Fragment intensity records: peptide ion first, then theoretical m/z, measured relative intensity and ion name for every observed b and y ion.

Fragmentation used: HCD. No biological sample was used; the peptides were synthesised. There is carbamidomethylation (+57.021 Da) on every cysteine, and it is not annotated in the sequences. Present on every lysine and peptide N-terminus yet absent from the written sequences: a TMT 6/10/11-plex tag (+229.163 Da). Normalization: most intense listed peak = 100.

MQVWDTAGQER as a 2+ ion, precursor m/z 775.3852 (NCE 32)
175.119 35 y1
304.162 3 y2
361.211 41 b1
489.269 43 b2
560.279 5 y5
588.338 42 b3
661.326 100 y6
774.417 17 b4
889.444 85 b5
962.433 35 y8
990.492 16 b6
1061.529 41 b7
1118.550 12 b8
1189.560 27 y10
1246.609 11 b9
1375.651 18 b10

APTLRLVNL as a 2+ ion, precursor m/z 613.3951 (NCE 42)
132.102 5 y1
246.145 15 y2
301.207 100 b1
345.213 3 y3
384.750 52 b5^2
398.260 4 b2
441.292 9 b6^2
490.826 15 b7^2
499.308 62 b3
547.848 12 b8^2
612.392 25 b4
614.398 9 y5
727.482 7 y6
768.493 3 b5
828.530 5 y7
881.577 5 b6
925.583 67 y8

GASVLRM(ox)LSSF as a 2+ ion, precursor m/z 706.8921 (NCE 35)
166.086 35 y1
253.118 39 y2
287.192 29 b1
340.150 13 y3
358.229 29 b2
407.261 81 b6^2
445.261 29 b3
480.779 6 b7^2
537.321 6 b8^2
544.329 100 b4
580.837 10 b9^2
624.353 16 b10^2
657.413 71 b5
813.514 3 b6

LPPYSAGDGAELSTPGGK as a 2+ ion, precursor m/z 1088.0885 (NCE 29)
343.254 57 b1
376.276 12 y1
433.297 4 y2
440.307 7 b2
490.319 2 y3
587.371 48 y4
688.419 11 y5
700.423 4 b4
775.451 12 y6
787.455 4 b5
858.492 5 b6
868.439 4 y16^2
888.535 9 y7
915.514 2 b7
916.965 100 y17^2
1017.578 6 y8
1030.541 17 b8
1145.636 27 y10
1158.599 2 b10
1260.663 3 y11
1287.642 3 b11
1317.685 8 y12
1388.722 4 y13
1400.726 4 b12
1475.754 6 y14
1487.758 3 b13
1588.806 6 b14
1735.870 5 y16
1832.923 23 y17